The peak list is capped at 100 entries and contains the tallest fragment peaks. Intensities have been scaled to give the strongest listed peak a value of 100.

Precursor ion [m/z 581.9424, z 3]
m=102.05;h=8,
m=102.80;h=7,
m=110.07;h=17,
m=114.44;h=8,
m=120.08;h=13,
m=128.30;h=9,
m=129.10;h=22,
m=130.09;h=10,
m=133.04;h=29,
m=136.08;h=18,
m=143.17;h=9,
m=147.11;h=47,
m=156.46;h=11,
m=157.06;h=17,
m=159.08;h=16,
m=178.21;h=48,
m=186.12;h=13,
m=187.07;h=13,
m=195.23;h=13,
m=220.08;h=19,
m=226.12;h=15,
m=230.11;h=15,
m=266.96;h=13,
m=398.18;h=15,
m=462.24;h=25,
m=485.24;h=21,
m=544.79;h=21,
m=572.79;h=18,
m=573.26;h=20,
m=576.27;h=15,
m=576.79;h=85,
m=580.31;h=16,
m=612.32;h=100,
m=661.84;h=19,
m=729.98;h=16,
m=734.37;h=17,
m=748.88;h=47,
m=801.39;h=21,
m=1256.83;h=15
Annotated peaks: 147.11 y1, 462.24 y4, 576.79 y10^2+, 612.32 y11^2+, 661.84 y12^2+, 748.88 y14^2+, 129.10 y1-H2O, 130.09 y1-NH3, 573.26 y5-NH3, 544.79 y10-CH4SO^2+, 580.31 y11-CH4SO^2+, 133.04 a1, 220.08 a2, 576.27 parent-NH3^3+, 226.12 internal QP, 110.07 immonium H
Match: C[Carbamidomethyl]SSSVAPSQHLQPM[Oxidation]AK (prob. 90%)
Modified residues: carbamidomethylation on C1 and oxidation on M14
Error: -1.5 ppm
Explained intensity: 59%
Bond coverage: 6 of 15
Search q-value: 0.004
Observed mass: 1742.805 Da
Order not fixed by the main ion series: C1-S2, P7-Q12, P13-A15

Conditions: Experimental condition: run type: standard; material: synthetic tryptic peptide pool. MS2 spectra: HCD, acquired on Orbitrap Fusion ETD. Origin: chemical peptide synthesis.